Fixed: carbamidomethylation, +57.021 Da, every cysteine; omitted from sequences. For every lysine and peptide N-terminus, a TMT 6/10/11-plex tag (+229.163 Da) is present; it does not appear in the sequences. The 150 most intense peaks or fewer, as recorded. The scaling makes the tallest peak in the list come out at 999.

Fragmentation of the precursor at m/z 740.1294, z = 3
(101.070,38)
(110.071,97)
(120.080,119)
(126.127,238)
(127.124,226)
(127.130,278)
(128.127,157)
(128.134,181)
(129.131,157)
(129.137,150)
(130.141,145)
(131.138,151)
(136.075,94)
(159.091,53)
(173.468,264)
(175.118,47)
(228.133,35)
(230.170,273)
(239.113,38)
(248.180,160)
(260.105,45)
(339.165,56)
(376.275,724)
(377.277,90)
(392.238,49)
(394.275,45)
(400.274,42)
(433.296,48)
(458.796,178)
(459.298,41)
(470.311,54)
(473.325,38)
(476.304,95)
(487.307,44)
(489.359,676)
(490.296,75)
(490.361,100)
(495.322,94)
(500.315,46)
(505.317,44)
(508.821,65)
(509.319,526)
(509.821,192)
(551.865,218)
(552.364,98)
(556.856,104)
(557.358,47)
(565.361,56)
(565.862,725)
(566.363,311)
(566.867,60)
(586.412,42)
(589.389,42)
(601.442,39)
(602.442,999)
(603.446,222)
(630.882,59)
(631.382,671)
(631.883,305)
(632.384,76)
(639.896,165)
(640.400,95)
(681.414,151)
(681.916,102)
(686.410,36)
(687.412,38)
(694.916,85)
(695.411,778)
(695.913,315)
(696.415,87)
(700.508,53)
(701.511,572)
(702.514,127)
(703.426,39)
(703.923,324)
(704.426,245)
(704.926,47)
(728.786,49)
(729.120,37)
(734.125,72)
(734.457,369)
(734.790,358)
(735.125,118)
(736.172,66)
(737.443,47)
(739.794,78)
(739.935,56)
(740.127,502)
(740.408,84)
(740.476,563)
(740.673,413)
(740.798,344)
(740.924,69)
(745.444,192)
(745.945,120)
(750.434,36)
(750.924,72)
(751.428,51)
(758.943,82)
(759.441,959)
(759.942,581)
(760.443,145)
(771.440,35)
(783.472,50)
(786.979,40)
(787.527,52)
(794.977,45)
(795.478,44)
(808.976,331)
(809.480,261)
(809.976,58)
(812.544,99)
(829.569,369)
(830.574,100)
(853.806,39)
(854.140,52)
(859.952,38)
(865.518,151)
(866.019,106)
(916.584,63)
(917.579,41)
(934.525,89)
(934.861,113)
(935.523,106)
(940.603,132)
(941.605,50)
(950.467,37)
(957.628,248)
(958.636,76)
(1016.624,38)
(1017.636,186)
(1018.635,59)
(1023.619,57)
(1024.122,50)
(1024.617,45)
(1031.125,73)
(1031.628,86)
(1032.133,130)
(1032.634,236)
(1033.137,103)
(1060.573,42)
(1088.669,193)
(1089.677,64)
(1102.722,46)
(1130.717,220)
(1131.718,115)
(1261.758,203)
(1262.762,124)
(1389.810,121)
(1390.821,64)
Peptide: KLSETIMQQVLLK (high, 99%)
Molecular formula: C92[13C]12H183N20[15N]3O26S | Calculated monoisotopic mass: 2217.3739 Da | Precursor error: -3.4 ppm | Protein: BAG domain-containing protein (CTHT_0068850, G0SH62) | Measured neutral mass: 2217.366 Da | Stretches of unproven order: K1-L2
Ions assigned:
602.44	y3
759.44	b9++
695.41	b8++
565.86	b6++
376.28	y1
489.36	y2
631.38	b7++
759.94	b9++ isotope
701.51	y4
509.32	b5++
740.13	p+++
829.57	y5
734.46	p-NH3+++
734.79	p-NH3+++ isotope
808.98	b10++
695.91	b8++ isotope
566.36	b6++ isotope
631.88	b7++ isotope
127.13	reporter
230.17	tag ion
809.48	b10++ isotope
957.63	y6
126.13	reporter
127.12	reporter
603.45	y3 isotope
1130.72	b6
1261.76	b7
1088.67	y7
509.82	b5++ isotope
1017.64	b5
128.13	reporter
458.80	b4++
129.13	reporter
128.13	reporter
131.14	reporter
865.52	b11++
129.14	reporter
130.14	reporter
760.44	b9++ 2nd isotope
940.60	y6-NH3
702.51	y4 isotope
1262.76	b7 isotope
1389.81	b8
735.13	p-NH3+++ 2nd isotope
1131.72	b6 isotope
866.02	b11++ isotope
556.86	b6-H2O++
830.57	y5 isotope
490.36	y2 isotope
812.54	y5-NH3
377.28	y1 isotope
696.42	b8++ 2nd isotope
958.64	y6 isotope
632.38	b7++ 2nd isotope
750.92	b9-NH3++
734.13	p-H2O+++
1089.68	y7 isotope
1390.82	b8 isotope
916.58	b4
566.87	b6++ 2nd isotope
1018.64	b5 isotope
809.98	b10++ 2nd isotope
700.51	b2
751.43	b9-NH3++ isotope
941.61	y6-NH3 isotope
557.36	b6-H2O++ isotope
1102.72	a6
500.32	b5-H2O++
260.11	int MQ
394.28	b3++
459.30	b4++ isotope
101.07	immonium Q
686.41	b8-H2O++
750.43	b9-H2O++
228.13	int QV

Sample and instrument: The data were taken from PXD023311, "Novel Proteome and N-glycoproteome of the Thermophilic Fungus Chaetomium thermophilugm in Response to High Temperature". Sample organism: Thermochaetoides thermophila. Sample conditions: strain: CGMCC 3.17990; material: mycelium; medium: CCM medium; time: 3 days growth; temperature: 30, 50 and 55 °C mixed in one TMT set; fraction: 13. Protein cleavage by trypsin. Spectra were acquired by HCD fragmentation; the instrument was Q Exactive Plus.